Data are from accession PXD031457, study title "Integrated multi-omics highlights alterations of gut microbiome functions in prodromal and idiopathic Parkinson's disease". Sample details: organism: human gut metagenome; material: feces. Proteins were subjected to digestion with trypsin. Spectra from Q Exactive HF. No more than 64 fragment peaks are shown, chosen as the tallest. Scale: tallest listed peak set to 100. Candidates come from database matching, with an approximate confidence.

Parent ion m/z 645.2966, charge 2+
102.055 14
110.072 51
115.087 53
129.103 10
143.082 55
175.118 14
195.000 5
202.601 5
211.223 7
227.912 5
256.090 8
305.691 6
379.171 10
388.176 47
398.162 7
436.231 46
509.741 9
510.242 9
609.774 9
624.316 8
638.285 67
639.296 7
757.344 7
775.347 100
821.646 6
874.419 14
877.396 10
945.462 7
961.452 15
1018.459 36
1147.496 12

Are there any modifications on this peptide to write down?
Negative.

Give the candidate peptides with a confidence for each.
  AAEGSVHSDNFR: 0.99

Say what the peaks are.
102.06,imm(E)
110.07,imm(H)
115.09,a2
143.08,b2
175.12,y1
379.17,y6-18^2
388.18,y6^2
398.16,b5-18
436.23,y3
509.74,y9^2
510.24,y9^2 13C
609.77,y11^2
638.29,y5
757.34,y6-18
775.35,y6
874.42,y7
961.45,y8
1018.46,y9
1147.50,y10

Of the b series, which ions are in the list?
b2.

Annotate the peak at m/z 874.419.
m/z 874.419 is labelled y7, which refers to the last 7 residues (VHSDNFR), charge 1+.

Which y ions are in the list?
y1, y3, y5, y6, y7, y8, y9, y10 and y11.

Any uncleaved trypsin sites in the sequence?
Zero.